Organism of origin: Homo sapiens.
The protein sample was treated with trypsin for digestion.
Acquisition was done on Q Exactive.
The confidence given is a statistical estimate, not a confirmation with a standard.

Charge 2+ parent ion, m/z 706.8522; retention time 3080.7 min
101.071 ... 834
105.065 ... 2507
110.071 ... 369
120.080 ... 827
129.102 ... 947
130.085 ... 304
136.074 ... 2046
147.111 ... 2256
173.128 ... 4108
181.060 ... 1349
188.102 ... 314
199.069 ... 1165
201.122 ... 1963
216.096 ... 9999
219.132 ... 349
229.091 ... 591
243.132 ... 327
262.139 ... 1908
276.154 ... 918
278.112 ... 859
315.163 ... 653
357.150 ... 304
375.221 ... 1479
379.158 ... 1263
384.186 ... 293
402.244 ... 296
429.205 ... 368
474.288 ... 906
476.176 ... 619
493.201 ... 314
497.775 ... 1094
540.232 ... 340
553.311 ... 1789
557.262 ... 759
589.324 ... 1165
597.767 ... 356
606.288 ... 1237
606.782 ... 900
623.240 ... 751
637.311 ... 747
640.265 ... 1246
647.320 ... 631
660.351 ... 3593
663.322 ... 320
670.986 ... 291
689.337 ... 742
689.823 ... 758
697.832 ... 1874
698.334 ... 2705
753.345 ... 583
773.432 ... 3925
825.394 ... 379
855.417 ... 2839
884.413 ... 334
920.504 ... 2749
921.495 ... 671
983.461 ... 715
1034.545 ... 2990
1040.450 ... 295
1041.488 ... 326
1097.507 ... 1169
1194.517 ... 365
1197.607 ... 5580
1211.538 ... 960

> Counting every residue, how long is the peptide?
12 residues.

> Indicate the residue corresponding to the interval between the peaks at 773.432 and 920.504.
Measured gap 147.072 versus residue mass 147.068: a match to phenylalanine (F).

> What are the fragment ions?
* 101.071 = imm Q
* 120.080 = imm F
* 129.102 = y1-H2O
* 130.085 = y1-NH3
* 136.074 = imm Y
* 147.111 = y1
* 188.102 = a2
* 199.069 = b2-NH3
* 216.096 = b2
* 276.154 = y2
* 278.112 = int. YN
* 375.221 = y3
* 379.158 = b3
* 474.288 = y4
* 476.176 = b4-NH3
* 493.201 = b4
* 623.240 = b5-NH3
* 640.265 = b5
* 660.351 = y6
* 698.334 = prec-NH3(2+)
* 753.345 = b6
* 773.432 = y7
* 920.504 = y8
* 1034.545 = y9
* 1197.607 = y10

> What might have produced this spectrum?
SQYNFIADVVEK
Match probability: 0.99

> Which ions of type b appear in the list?
b2, b3, b4, b5 and b6.